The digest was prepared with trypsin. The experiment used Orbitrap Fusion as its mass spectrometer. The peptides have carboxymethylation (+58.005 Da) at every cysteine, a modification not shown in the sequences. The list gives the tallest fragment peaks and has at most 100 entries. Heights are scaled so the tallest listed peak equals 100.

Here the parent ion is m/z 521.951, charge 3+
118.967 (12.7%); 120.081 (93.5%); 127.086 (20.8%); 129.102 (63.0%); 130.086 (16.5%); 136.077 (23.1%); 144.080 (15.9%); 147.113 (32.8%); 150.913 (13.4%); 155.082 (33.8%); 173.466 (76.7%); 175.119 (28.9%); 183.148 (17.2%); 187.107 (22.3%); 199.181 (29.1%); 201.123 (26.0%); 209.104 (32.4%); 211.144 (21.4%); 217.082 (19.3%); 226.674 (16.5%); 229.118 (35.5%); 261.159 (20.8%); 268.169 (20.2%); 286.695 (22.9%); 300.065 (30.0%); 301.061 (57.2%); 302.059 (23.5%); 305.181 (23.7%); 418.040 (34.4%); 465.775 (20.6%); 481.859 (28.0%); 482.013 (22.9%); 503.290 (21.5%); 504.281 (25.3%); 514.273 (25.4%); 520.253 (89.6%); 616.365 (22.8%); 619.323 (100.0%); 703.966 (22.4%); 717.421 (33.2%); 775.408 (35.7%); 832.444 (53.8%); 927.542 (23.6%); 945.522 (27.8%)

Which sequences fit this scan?
#1 HAPDVVLDTLEQVK	99%

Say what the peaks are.
147.113: y1 +K
503.290: y4 +EQV
616.365: y5 +L
717.421: y6 +T
832.444: y7 +D
945.522: y8 +L
209.104: b2 +HA
520.253: b5 +PDV
619.323: b6 +V
129.102: y1-H2O
130.086: y1-NH3

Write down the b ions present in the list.
b2, b5 and b6.

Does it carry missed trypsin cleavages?
It has none.